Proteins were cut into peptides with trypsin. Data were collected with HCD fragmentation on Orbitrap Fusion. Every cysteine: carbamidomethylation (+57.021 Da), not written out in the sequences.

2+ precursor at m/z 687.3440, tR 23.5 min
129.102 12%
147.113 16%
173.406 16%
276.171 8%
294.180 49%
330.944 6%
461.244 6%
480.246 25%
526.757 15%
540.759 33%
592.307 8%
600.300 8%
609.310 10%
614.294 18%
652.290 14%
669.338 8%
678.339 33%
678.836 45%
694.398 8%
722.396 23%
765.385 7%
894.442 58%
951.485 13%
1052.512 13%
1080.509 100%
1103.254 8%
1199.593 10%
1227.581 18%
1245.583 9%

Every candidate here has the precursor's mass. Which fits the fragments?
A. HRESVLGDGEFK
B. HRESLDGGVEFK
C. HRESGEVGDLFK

A fits best. Count of matched b and y ions: 13 for A, 7 for B and 7 for C.

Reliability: probable, 90%
Competing matches: HERSVLGDGEFK [unlikely, 5%]
Ion assignments for the leading candidate: y1 (147.113), y2 (294.180), y4 (480.246), y6 (652.290), y7 (765.385), y9 (951.485), b5 (609.310), b6 (722.396), b8 (894.442), b10 (1080.509), b10++ (540.759), b11 (1227.581), b11++ (614.294), y1-H2O (129.102), y2-H2O (276.171), a6 (694.398), a10 (1052.512), p-H2O++ (678.339), p-NH3++ (678.836)